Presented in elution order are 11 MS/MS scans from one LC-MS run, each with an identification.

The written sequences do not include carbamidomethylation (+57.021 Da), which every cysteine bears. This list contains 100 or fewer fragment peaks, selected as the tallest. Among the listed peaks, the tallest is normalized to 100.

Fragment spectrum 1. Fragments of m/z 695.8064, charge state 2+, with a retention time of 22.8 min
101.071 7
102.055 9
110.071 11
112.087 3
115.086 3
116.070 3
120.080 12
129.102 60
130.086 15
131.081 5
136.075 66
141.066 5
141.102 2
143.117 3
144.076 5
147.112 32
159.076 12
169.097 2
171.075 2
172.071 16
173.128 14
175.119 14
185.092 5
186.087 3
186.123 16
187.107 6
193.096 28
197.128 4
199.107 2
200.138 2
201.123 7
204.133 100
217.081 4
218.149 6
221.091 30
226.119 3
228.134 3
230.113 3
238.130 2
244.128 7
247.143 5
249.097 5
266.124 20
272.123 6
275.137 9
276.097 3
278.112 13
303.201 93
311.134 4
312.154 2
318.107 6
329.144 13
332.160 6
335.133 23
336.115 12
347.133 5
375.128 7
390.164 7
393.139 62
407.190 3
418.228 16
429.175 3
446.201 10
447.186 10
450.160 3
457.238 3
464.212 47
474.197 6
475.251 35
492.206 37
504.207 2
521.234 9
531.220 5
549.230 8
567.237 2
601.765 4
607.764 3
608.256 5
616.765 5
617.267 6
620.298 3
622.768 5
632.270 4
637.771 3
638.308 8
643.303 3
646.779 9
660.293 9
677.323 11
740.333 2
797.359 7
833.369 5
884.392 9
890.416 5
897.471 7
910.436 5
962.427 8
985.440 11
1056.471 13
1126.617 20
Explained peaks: {"120.080": "immonium F", "129.102": "y1-H2O", "130.086": "y1-NH3", "136.075": "immonium Y", "144.076": "a2", "147.112": "y1", "172.071": "b2", "200.138": "y2-H2O", "201.123": "y2-NH3", "218.149": "y2", "318.107": "b3-NH3", "335.133": "b3", "601.765": "y12-NH3++", "740.333": "y7", "797.359": "y8", "884.392": "y9", "985.440": "y10", "1056.471": "y11"}
Putative peptide: NGYATSGSCGFAAK
Assignment confidence: confident, 99%
Mods: only the fixed ones
Calculated monoisotopic mass: 1389.5983 Da
Taxon: Phaeodactylum tricornutum
Neutral mass: 1389.598 Da

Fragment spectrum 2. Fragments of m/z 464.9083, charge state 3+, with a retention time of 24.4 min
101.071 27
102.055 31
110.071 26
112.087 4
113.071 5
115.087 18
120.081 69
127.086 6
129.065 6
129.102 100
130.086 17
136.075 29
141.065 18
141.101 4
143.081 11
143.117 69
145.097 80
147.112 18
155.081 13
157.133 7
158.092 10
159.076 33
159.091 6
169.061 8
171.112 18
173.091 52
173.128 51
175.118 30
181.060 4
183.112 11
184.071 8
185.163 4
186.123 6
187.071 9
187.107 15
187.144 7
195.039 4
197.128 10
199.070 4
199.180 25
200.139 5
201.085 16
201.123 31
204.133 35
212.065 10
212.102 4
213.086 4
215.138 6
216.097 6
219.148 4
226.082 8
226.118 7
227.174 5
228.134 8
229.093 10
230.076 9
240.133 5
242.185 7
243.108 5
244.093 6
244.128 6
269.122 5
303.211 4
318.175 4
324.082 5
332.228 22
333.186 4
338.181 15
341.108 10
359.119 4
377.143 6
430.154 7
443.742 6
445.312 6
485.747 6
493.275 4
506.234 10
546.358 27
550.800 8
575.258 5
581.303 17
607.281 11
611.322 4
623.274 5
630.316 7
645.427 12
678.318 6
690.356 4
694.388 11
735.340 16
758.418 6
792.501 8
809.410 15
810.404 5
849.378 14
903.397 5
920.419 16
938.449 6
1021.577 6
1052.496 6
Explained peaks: {"102.055": "immonium E", "112.087": "immonium R-NH3", "129.102": "y1-H2O", "130.086": "y1-NH3", "136.075": "immonium Y", "147.112": "y1", "199.180": "a2", "227.174": "b2", "303.211": "y2", "575.258": "y9-NH3++", "581.303": "y4", "694.388": "y5", "809.410": "y6", "938.449": "y7", "1052.496": "y8"}
Putative peptide: ILNNEDIDYRK
Assignment confidence: probable, 90%
Mods: none
Calculated monoisotopic mass: 1391.7045 Da
Taxon: Phaeodactylum tricornutum
Neutral mass: 1391.703 Da

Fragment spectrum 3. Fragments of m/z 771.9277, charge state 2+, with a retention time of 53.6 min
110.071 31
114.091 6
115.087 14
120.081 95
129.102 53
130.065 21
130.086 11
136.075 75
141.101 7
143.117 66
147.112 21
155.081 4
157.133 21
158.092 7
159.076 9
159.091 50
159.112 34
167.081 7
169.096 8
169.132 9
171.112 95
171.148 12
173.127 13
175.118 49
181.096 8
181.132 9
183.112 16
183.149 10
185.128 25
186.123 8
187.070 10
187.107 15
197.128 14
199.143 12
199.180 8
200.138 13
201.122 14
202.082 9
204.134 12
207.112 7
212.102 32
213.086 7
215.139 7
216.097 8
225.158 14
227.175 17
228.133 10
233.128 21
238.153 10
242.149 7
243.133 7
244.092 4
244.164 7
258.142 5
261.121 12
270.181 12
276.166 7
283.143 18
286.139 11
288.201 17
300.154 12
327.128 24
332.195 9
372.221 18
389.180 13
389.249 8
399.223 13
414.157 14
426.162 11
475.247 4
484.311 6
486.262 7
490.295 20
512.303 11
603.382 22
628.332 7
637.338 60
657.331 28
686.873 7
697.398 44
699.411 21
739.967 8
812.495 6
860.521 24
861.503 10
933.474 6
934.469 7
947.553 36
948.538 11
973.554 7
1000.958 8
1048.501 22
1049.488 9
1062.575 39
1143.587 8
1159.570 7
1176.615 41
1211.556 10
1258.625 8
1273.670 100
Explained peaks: {"143.117": "a2", "158.092": "y1-NH3", "171.112": "b2", "175.118": "y1", "258.142": "int. SGL", "270.181": "b3", "276.166": "y2", "327.128": "int. PND", "372.221": "y3-NH3", "389.249": "y3", "414.157": "int. PNDS", "490.295": "y4", "603.382": "y5", "628.332": "y12-H2O++", "637.338": "y12++", "686.873": "y13++", "860.521": "y8", "947.553": "y9", "1062.575": "y10", "1176.615": "y11", "1273.670": "y12"}
Putative peptide: AVVPNDSSGLLTLTR
Assignment confidence: confident, 99%
Mods: none
Calculated monoisotopic mass: 1541.8413 Da
Taxon: Phaeodactylum tricornutum
Neutral mass: 1541.841 Da

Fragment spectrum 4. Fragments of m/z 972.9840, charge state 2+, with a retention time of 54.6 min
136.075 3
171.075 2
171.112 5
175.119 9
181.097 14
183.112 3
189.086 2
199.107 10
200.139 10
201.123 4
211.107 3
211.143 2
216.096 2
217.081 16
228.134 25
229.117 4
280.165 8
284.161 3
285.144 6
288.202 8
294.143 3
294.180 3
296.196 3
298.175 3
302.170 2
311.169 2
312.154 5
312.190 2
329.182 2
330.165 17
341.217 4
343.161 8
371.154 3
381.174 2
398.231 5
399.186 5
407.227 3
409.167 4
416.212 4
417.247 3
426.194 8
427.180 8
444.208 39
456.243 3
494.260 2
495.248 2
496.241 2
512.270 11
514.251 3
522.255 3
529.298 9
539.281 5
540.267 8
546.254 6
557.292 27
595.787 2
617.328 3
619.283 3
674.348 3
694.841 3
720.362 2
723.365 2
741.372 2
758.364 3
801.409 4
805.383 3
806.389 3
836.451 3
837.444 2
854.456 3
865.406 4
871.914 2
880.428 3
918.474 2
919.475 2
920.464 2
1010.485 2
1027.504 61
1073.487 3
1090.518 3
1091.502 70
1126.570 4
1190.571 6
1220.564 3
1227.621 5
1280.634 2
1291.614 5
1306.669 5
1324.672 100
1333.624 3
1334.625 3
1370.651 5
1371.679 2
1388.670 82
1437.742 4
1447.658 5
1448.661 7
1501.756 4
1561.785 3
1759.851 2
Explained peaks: {"171.112": "int. PT-CO", "175.119": "y1", "181.097": "int. PT-H2O", "183.112": "int. TV-H2O", "189.086": "a2", "199.107": "int. PT", "200.139": "int. LN-CO", "201.123": "int. TV", "211.143": "int. LP", "217.081": "b2", "228.134": "int. LN", "229.117": "int. DL", "280.165": "int. PTV-H2O", "288.202": "y2", "294.180": "int. LPT-H2O", "298.175": "int. PTV", "302.170": "a3", "312.154": "b3-H2O", "312.190": "int. LPT", "330.165": "b3", "341.217": "int. LNL", "343.161": "int. DLN", "416.212": "a4", "417.247": "y3", "426.194": "b4-H2O", "427.180": "b4-NH3", "444.208": "b4", "456.243": "int. DLNL", "529.298": "a5", "539.281": "b5-H2O", "540.267": "b5-NH3", "546.254": "y9++", "557.292": "b5", "595.787": "y10++", "617.328": "y5", "694.841": "y12++", "801.409": "y7-CH4SO", "836.451": "b8-H2O", "854.456": "b8", "865.406": "y7", "1027.504": "y9-CH4SO", "1073.487": "y9-H2O", "1091.502": "y9", "1126.570": "y10-CH4SO", "1190.571": "y10", "1227.621": "y11-CH4SO", "1291.614": "y11", "1324.672": "y12-CH4SO", "1370.651": "y12-H2O", "1388.670": "y12", "1501.756": "y13"}
Putative peptide: TDLNLPTVPETM(ox)AEEIR
Assignment confidence: confident, 99%
Mods: oxidation on M12
Calculated monoisotopic mass: 1943.9510 Da
Taxon: Phaeodactylum tricornutum
Neutral mass: 1943.953 Da

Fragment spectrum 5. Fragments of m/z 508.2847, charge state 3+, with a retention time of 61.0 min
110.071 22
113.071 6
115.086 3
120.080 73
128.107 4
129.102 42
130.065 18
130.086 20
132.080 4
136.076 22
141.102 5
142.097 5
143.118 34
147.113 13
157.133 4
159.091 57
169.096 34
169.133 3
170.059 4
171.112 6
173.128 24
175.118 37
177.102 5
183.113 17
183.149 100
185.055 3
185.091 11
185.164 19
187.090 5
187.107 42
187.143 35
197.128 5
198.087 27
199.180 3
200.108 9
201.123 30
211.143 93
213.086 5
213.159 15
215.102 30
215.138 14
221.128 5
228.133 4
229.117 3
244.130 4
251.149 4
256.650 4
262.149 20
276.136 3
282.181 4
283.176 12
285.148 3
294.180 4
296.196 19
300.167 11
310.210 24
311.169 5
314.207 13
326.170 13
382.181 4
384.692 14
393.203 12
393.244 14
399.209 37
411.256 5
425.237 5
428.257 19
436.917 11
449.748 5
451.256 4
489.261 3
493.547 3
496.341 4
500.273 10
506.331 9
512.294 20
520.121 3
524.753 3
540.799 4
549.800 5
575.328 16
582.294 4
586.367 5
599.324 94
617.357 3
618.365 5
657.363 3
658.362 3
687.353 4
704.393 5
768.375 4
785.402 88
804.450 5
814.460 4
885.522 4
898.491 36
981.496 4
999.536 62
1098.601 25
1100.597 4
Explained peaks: {"110.071": "immonium H", "159.091": "immonium W", "173.128": "int. VT-CO", "175.118": "y1", "183.113": "int. VT-H2O", "183.149": "int. PL-CO", "185.091": "int. DP-CO", "185.164": "int. LV-CO", "187.107": "a2", "187.143": "int. TL-CO", "197.128": "int. TL-H2O", "200.108": "y3++", "201.123": "int. VT", "211.143": "int. PL", "213.086": "int. DP", "213.159": "int. LV", "215.102": "b2", "215.138": "int. TL", "251.149": "int. IH", "256.650": "y4++", "262.149": "y2", "296.196": "int. LVT-H2O", "300.167": "y5++", "310.210": "int. PLV", "314.207": "int. LVT", "326.170": "int. DPL", "382.181": "y3-NH3", "384.692": "y6-NH3++", "393.203": "y6++", "399.209": "y3", "411.256": "int. PLVT", "425.237": "b4", "436.917": "y11+++", "449.748": "y7++", "500.273": "y8++", "512.294": "y4", "540.799": "y9-H2O++", "549.800": "y9++", "582.294": "y5-NH3", "599.324": "y5", "768.375": "y6-NH3", "785.402": "y6", "898.491": "y7", "999.536": "y8", "1098.601": "y9"}
Putative peptide: VDPLVTLWSIHSR
Assignment confidence: confident, 99%
Mods: none
Calculated monoisotopic mass: 1521.8304 Da
Taxon: Phaeodactylum tricornutum
Neutral mass: 1521.832 Da

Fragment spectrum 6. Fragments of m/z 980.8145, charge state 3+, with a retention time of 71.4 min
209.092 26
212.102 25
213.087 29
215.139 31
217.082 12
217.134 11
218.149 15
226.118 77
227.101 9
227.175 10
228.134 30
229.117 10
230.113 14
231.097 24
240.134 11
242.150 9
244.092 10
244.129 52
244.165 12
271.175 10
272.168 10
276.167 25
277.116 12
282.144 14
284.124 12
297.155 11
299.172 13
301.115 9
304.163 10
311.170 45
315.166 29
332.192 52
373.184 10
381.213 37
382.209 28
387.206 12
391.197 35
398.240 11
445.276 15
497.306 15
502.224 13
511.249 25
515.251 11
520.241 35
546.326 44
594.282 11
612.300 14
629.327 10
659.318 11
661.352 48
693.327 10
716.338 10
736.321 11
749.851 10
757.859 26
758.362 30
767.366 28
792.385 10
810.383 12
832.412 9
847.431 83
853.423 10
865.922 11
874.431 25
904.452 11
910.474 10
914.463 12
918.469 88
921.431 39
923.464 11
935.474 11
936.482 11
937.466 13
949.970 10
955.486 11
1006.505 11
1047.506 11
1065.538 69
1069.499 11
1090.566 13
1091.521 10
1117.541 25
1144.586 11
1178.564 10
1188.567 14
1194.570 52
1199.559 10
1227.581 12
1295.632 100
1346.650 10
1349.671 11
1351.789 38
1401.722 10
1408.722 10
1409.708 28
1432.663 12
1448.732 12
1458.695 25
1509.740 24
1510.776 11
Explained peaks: {"213.087": "int. ET-H2O", "215.139": "int. TI", "217.082": "int. ES", "218.149": "y2", "226.118": "b2-H2O", "227.101": "b2-NH3", "228.134": "int. LN", "231.097": "int. ET", "244.129": "b2", "277.116": "int. FE", "299.172": "int. LNA", "311.170": "int. PVN", "315.166": "y3-NH3", "332.192": "y3", "373.184": "b3-H2O", "382.209": "int. PVNA", "391.197": "b3", "445.276": "y4", "502.224": "b4-H2O", "511.249": "int. PVNAE", "520.241": "b4", "546.326": "y5", "612.300": "int. PVNAET", "661.352": "y6", "716.338": "b13++", "736.321": "b6", "757.859": "b14-H2O++", "758.362": "b14-NH3++", "847.431": "y7", "918.469": "y8", "921.431": "b8", "1047.506": "b19++", "1065.538": "y9", "1117.541": "b10", "1194.570": "y10", "1295.632": "y11", "1408.722": "y12", "1509.740": "y13"}
Putative peptide: DKFESEGKPVNAETITEFAWDTLNAK
Assignment confidence: confident, 99%
Mods: none
Calculated monoisotopic mass: 2939.4189 Da
Taxon: Phaeodactylum tricornutum
Neutral mass: 2939.422 Da

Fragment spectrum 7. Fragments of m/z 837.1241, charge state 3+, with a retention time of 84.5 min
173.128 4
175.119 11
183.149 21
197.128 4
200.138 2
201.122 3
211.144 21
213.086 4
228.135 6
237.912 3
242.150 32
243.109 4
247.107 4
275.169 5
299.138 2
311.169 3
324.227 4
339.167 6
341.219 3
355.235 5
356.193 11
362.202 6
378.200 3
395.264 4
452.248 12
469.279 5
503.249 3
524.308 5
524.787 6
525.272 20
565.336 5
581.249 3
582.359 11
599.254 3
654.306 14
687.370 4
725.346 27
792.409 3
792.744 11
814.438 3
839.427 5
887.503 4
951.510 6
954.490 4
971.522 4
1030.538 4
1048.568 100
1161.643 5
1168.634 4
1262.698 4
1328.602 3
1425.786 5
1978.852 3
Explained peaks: {"183.149": "int. LP-CO", "200.138": "y2-H2O", "201.122": "y2-NH3", "211.144": "int. LP", "228.135": "int. IN", "242.150": "b3", "275.169": "y3", "324.227": "int. LPL", "341.219": "int. IIN", "355.235": "b4", "362.202": "y4", "378.200": "int. LYT", "395.264": "int. PLLA", "452.248": "b5-NH3", "469.279": "b5", "524.308": "int. PLLAE", "524.787": "y10++", "525.272": "y5", "565.336": "b6-NH3", "582.359": "b6", "654.306": "y6", "687.370": "int. PLLAEY", "725.346": "y7", "951.510": "y9", "954.490": "b11-NH3", "971.522": "b11", "1030.538": "y10-H2O", "1048.568": "y10", "1161.643": "y11", "1262.698": "y12", "1425.786": "y13"}
Putative peptide: GAIINISSGSALYTLPLLAEYSGAK
Assignment confidence: confident, 99%
Mods: none
Calculated monoisotopic mass: 2508.3476 Da
Taxon: Phaeodactylum tricornutum
Neutral mass: 2508.350 Da

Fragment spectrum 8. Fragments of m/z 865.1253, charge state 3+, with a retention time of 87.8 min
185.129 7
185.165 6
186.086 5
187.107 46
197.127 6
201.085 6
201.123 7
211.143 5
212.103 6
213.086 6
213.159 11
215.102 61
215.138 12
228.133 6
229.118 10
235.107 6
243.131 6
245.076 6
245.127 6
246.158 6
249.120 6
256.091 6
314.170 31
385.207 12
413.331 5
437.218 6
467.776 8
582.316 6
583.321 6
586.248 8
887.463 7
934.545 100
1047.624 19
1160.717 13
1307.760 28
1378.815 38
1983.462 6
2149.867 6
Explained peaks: {"185.129": "int. AI", "185.165": "int. VL-CO", "187.107": "a2", "201.085": "int. EA", "211.143": "int. LP", "213.159": "int. VL", "215.102": "b2", "215.138": "int. LE-CO", "243.131": "int. LE", "245.076": "int. DE", "314.170": "b3", "385.207": "b4", "467.776": "y8++", "934.545": "y8", "1047.624": "y9", "1160.717": "y10", "1378.815": "y12"}
Putative peptide: DVVASNGGSDEAIAFLLPHLEAVLR
Assignment confidence: probable, 90%
Mods: none
Calculated monoisotopic mass: 2592.3548 Da
Taxon: Phaeodactylum tricornutum
Neutral mass: 2592.354 Da

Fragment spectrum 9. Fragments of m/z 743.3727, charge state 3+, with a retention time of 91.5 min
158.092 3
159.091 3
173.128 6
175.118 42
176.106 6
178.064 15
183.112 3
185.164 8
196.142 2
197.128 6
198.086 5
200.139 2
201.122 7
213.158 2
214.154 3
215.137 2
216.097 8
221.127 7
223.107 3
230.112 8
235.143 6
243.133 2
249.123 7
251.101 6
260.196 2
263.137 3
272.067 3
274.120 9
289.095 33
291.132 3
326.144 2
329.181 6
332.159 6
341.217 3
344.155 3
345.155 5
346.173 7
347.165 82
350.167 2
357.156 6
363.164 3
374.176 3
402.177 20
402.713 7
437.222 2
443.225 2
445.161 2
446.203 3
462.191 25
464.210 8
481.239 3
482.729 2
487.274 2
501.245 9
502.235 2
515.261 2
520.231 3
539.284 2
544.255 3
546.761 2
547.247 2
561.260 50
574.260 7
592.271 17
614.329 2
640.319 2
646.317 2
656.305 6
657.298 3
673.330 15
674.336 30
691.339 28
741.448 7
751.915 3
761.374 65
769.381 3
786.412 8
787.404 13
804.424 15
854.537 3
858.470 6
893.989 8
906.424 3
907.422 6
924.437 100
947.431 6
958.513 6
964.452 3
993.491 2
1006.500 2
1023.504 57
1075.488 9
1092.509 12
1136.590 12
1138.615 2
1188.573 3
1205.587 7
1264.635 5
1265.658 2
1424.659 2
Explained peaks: {"158.092": "y1-NH3", "173.128": "int. SL-CO", "175.118": "y1", "183.112": "int. SL-H2O", "185.164": "int. VI-CO", "198.086": "int. TN-H2O", "201.122": "int. SL", "213.158": "int. VI", "216.097": "int. TN", "221.127": "a2", "223.107": "int. YS-CO", "230.112": "int. TQ", "235.143": "int. VY-CO", "249.123": "b2", "251.101": "int. YS", "263.137": "int. VY", "274.120": "int. IC", "289.095": "int. CQ", "326.144": "int. NTQ-H2O", "329.181": "int. TQV", "332.159": "int. VYS-H2O", "341.217": "int. QVI", "344.155": "int. NTQ", "345.155": "b3-H2O", "347.165": "y3", "350.167": "int. VYS", "363.164": "b3", "402.177": "int. ICQ", "443.225": "int. NTQV", "445.161": "y4-NH3", "446.203": "b4-H2O", "462.191": "y4", "464.210": "b4", "501.245": "int. QVIC", "515.261": "int. ICQI", "561.260": "y5", "574.260": "b5-H2O", "592.271": "b5", "673.330": "b6-H2O", "674.336": "y6", "691.339": "b6", "761.374": "y7", "769.381": "y13++", "786.412": "b7-H2O", "787.404": "b7-NH3", "804.424": "b7", "906.424": "y8-H2O", "924.437": "y8", "947.431": "b8-NH3", "964.452": "b8", "1023.504": "y9", "1075.488": "b9-NH3", "1092.509": "b9", "1136.590": "y10", "1188.573": "b10-NH3", "1205.587": "b10", "1264.635": "y11", "1424.659": "y12"}
Putative peptide: FTNTQVICQIVYSLVDGDR
Assignment confidence: confident, 99%
Mods: only the fixed ones
Calculated monoisotopic mass: 2227.0943 Da
Taxon: Phaeodactylum tricornutum
Neutral mass: 2227.096 Da

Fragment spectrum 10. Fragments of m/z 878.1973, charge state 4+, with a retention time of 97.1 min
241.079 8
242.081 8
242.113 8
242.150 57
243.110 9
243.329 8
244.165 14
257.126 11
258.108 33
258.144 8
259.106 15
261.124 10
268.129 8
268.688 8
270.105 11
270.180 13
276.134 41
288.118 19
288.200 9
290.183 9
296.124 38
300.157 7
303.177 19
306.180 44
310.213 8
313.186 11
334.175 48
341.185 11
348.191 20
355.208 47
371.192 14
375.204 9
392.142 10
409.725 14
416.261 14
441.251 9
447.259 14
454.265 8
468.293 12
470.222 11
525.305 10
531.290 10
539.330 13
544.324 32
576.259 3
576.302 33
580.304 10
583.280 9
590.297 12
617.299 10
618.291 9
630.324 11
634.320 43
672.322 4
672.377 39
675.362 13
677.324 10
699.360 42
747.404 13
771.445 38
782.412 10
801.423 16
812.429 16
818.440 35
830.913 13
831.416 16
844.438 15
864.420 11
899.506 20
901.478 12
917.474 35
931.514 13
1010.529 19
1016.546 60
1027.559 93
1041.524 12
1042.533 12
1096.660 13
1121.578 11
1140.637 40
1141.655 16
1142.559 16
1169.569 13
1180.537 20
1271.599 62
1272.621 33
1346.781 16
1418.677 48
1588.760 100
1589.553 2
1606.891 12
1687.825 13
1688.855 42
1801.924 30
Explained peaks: {"259.106": "b2-NH3", "270.180": "int. LVG", "276.134": "b2", "288.118": "int. EAS", "313.186": "int. ALQ", "348.191": "int. AYL", "355.208": "y3", "371.192": "int. LQE", "392.142": "int. FED", "447.259": "int. AYLV", "468.293": "y4", "539.330": "y5", "617.299": "b6-NH3", "634.320": "b6", "699.360": "y6", "747.404": "b7", "801.423": "b8-NH3", "818.440": "b8", "844.438": "y15++", "931.514": "b9", "1121.578": "y31+++", "1142.559": "y10", "1271.599": "y11", "1418.677": "y12", "1588.760": "y14", "1687.825": "y15"}
Putative peptide: FQSTAVLALQEASEAYLVGLFEDTNLCAIHAK
Assignment confidence: confident, 99%
Mods: only the fixed ones
Calculated monoisotopic mass: 3508.7548 Da
Taxon: Phaeodactylum tricornutum
Neutral mass: 3508.760 Da

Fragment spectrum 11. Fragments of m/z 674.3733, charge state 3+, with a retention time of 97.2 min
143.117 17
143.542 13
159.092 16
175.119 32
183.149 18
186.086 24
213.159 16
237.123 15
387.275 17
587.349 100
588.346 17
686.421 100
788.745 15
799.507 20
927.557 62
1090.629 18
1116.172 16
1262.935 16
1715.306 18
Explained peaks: {"175.119": "y1", "186.086": "b2", "213.159": "int. LV", "387.275": "y3", "587.349": "y5", "686.421": "y6", "799.507": "y7", "927.557": "y9", "1090.629": "y10"}
Putative peptide: ANAELFALTYGALVAELVR
Assignment confidence: probable, 90%
Mods: none
Calculated monoisotopic mass: 2020.0993 Da
Taxon: Phaeodactylum tricornutum
Neutral mass: 2020.098 Da

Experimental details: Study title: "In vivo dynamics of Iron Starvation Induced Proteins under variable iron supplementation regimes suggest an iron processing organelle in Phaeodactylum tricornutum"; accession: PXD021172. Species: Phaeodactylum tricornutum. Sample conditions: material: cells. Proteolysis was carried out with trypsin. Spectra from Q Exactive Plus.